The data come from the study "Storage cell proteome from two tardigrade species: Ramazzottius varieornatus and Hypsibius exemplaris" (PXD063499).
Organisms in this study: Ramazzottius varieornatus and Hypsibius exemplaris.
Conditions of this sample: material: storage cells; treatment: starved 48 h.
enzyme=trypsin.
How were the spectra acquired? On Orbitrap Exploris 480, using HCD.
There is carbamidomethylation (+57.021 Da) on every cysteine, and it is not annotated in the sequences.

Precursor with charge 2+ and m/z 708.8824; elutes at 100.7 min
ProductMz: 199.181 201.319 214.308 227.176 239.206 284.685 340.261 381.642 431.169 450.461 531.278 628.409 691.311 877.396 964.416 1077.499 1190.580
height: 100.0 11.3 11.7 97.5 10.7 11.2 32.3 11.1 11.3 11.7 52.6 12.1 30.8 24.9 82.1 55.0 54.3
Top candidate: LILLSWCPDTAK (99%)
Modifications: only the fixed ones | Calculated monoisotopic mass: 1415.7483 Da | Mass error: +1.4 ppm | Backbone bonds with an ion: 6 of 11 | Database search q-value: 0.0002 | Order not fixed by the main ion series: P8-K12
Identified fragments: a2 at 199.181, b2 at 227.176, b3 at 340.261, y5 at 531.278, y6 at 691.311, y7 at 877.396, y8 at 964.416, y9 at 1077.499, y10 at 1190.580